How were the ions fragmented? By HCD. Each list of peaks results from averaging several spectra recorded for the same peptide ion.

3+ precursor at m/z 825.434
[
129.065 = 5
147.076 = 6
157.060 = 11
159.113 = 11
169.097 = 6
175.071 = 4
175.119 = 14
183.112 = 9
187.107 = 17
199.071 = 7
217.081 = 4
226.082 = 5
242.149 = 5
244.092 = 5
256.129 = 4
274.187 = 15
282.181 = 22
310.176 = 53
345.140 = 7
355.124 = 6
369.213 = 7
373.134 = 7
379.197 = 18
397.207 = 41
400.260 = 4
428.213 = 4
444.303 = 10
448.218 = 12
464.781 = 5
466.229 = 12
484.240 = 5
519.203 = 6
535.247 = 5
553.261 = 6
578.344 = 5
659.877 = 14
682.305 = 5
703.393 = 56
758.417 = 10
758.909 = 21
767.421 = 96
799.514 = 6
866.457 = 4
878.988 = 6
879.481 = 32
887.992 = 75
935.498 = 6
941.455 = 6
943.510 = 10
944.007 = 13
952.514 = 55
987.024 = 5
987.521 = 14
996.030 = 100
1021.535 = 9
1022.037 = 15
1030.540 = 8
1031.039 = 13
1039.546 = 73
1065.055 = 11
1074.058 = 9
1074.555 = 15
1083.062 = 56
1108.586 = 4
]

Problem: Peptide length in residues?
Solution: Number of residues: 21.

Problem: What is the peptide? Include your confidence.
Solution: Q[Gln->pyro-Glu]VVSSSEQLQSYQVEIIELRR (prob. 99%)

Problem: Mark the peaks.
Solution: 175.119 y1, 444.303 y3, 799.514 y6, 400.260 y6++, 464.781 y7++, 578.344 y9++, 659.877 y10++, 703.393 y11++, 767.421 y12++, 887.992 y14++, 952.514 y15++, 996.030 y16++, 1039.546 y17++, 1083.062 y18++, 310.176 b3, 397.207 b4, 484.240 b5, 941.455 b9, 758.417 y12-H2O++, 758.909 y12-NH3++, 878.988 y14-H2O++, 879.481 y14-NH3++, 943.510 y15-H2O++, 944.007 y15-NH3++, 987.024 y16-H2O++, 987.521 y16-NH3++, 1030.540 y17-H2O++, 1031.039 y17-NH3++, 1074.058 y18-H2O++, 1074.555 y18-NH3++, 379.197 b4-H2O, 466.229 b5-H2O, 553.261 b6-H2O, 682.305 b7-H2O, 183.112 a2, 282.181 a3, 369.213 a4, 147.076 int. SS-CO, 157.060 int. SS-H2O, 159.113 int. VS-CO, 169.097 int. VS-H2O, 175.071 int. SS, 187.107 int. VS, 199.071 int. SE-H2O, 217.081 int. SE, 242.149 int. QL, 345.140 int. SEQ

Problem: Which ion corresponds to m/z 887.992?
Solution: The peak at m/z 887.992 is assigned to y14++, which represents the last 14 residues (QLQSYQVEIIELRR), charge 2+.

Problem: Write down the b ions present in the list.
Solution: b3, b4, b5 and b9.

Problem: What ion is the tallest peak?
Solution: The signal at m/z 996.030 is annotated y16++: the last 16 residues (SEQLQSYQVEIIELRR), charge 2+.